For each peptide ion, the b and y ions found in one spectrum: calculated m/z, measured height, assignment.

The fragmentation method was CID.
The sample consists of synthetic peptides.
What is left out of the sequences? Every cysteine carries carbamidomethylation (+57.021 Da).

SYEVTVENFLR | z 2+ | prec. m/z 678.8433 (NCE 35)
- 251.103 = 0.200 = b2
- 288.203 = 0.100 = y2
- 380.145 = 0.320 = b3
- 435.271 = 0.120 = y3
- 439.740 = 0.010 = y7^2
- 479.214 = 0.320 = b4
- 549.314 = 0.450 = y4
- 553.796 = 0.130 = y9^2
- 580.261 = 0.180 = b5
- 635.327 = 0.030 = y10^2
- 777.425 = 0.450 = y6
- 808.372 = 0.100 = b7
- 878.473 = 1.000 = y7
- 922.415 = 0.040 = b8
- 977.541 = 0.390 = y8
- 1069.484 = 0.070 = b9
- 1106.584 = 0.210 = y9
- 1182.568 = 0.110 = b10

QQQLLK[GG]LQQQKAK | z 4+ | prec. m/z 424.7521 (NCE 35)
- 147.113 = 0.040 = y1
- 218.150 = 0.040 = y2
- 244.145 = 0.040 = y6^3
- 257.124 = 0.030 = b2
- 281.840 = 0.010 = y7^3
- 301.685 = 0.020 = y5^2
- 346.245 = 0.040 = y3
- 362.552 = 1.000 = y8^3
- 365.714 = 0.210 = y6^2
- 385.183 = 0.080 = b3
- 400.247 = 0.850 = y9^3
- 437.942 = 0.350 = y10^3
- 480.628 = 0.400 = y11^3
- 483.790 = 0.040 = b7^2
- 498.267 = 0.180 = b4
- 517.298 = 0.160 = b12^3
- 523.314 = 0.270 = y12^3
- 543.325 = 0.980 = y8^2
- 547.819 = 0.020 = b8^2
- 599.867 = 0.360 = y9^2
- 602.362 = 0.160 = y5
- 611.351 = 0.080 = b5
- 611.849 = 0.030 = b9^2
- 656.409 = 0.070 = y10^2
- 720.438 = 0.020 = y11^2
- 730.421 = 0.010 = y6

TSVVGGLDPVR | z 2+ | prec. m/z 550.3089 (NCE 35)
- 175.119 = 0.010 = y1
- 189.087 = 0.020 = b2
- 288.155 = 0.180 = b3
- 371.240 = 0.190 = y3
- 387.224 = 0.210 = b4
- 406.735 = 0.040 = y8^2
- 444.245 = 0.070 = b5
- 456.269 = 0.230 = y9^2
- 486.267 = 0.260 = y4
- 499.785 = 0.020 = y10^2
- 501.267 = 0.030 = b6
- 599.351 = 0.090 = y5
- 614.351 = 0.080 = b7
- 656.373 = 0.380 = y6
- 713.394 = 1.000 = y7
- 729.378 = 0.120 = b8
- 812.462 = 0.500 = y8
- 911.531 = 0.090 = y9
- 925.499 = 0.030 = b10

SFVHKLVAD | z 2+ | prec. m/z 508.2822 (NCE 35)
- 205.082 = 0.170 = y2
- 235.108 = 0.360 = b2
- 236.121 = 0.040 = b4^2
- 304.150 = 0.030 = y3
- 334.176 = 0.080 = b3
- 341.698 = 0.230 = y6^2
- 356.711 = 0.020 = b6^2
- 391.232 = 1.000 = y7^2
- 406.245 = 0.230 = b7^2
- 417.234 = 0.020 = y4
- 441.763 = 0.730 = b8^2
- 464.766 = 0.150 = y8^2
- 471.235 = 0.190 = b4
- 545.329 = 0.310 = y5
- 599.330 = 0.050 = b5
- 682.388 = 0.770 = y6
- 712.414 = 0.150 = b6
- 781.457 = 0.370 = y7
- 811.482 = 0.490 = b7
- 882.520 = 0.050 = b8

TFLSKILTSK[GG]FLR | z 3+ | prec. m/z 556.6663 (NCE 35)
- 175.119 = 0.030 = y1
- 249.123 = 0.180 = b2
- 288.203 = 0.020 = y2
- 339.208 = 0.010 = y4^2
- 362.207 = 0.020 = b3
- 382.724 = 0.040 = y5^2
- 433.248 = 0.090 = y6^2
- 435.271 = 0.060 = y3
- 449.239 = 0.010 = b4
- 489.790 = 0.020 = y7^2
- 546.332 = 0.020 = y8^2
- 610.380 = 0.060 = y9^2
- 617.364 = 0.020 = b10^2
- 653.896 = 0.220 = y10^2
- 677.409 = 0.030 = y4
- 690.419 = 0.020 = b6
- 690.898 = 0.030 = b11^2
- 710.438 = 1.000 = y11^2
- 747.440 = 0.020 = b12^2
- 764.441 = 0.030 = y5
- 783.972 = 0.060 = y12^2
- 803.503 = 0.050 = b7
- 865.489 = 0.030 = y6
- 904.550 = 0.020 = b8
- 978.573 = 0.010 = y7